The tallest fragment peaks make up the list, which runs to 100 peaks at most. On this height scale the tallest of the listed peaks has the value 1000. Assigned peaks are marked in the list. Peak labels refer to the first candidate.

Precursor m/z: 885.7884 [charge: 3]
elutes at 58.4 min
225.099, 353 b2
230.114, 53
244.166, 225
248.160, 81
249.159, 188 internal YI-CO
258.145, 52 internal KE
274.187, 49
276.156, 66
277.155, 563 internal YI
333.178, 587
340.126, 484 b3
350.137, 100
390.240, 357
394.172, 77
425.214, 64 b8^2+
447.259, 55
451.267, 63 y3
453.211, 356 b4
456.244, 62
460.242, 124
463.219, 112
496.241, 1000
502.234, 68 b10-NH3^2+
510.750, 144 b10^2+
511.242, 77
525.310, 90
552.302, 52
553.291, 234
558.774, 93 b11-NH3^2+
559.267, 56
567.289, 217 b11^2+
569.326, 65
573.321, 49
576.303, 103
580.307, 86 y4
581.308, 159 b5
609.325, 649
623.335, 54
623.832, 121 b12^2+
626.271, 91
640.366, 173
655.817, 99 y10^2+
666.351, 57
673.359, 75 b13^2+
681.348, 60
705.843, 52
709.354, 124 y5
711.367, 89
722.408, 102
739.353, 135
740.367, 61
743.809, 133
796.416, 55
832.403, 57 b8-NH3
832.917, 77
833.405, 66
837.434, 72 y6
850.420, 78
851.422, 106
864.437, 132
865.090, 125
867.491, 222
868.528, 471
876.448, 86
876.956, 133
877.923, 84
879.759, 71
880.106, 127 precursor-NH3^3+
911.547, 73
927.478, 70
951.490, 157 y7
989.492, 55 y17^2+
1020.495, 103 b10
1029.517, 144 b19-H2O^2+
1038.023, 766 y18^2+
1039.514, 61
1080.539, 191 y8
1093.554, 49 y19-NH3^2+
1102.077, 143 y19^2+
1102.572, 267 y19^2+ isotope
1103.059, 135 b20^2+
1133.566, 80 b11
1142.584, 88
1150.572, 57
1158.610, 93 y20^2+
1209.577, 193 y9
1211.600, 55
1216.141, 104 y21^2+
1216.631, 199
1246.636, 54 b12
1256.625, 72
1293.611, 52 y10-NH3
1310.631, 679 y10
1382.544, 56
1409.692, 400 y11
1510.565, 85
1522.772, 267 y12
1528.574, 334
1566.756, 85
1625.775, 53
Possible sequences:
1. SHDLKPNGGNILVTEENKEEYIR 99%
Modifications: none
Mass error: +5.0 ppm
Share of listed intensity explained: 47%
Bonds covered: 17 of 22
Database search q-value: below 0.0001
From protein: E3 ubiquitin-protein ligase Itchy homolog (ITCH, Q96J02)
Location: 717-739
Species: Homo sapiens
Order not shown by the fragments: S1-H2, N7-G8, G9-N10, Y21-R23

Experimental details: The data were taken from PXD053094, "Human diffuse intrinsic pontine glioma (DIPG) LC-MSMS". Biological source: Homo sapiens. Sample details: material: anti-Flag immunoprecipitate from whole-cell lysate; extract: Flag affinity pull-down, SDS-PAGE gel bands. Digest: trypsin. The measurements used Q Exactive HF as the mass spectrometer and HCD for fragmentation.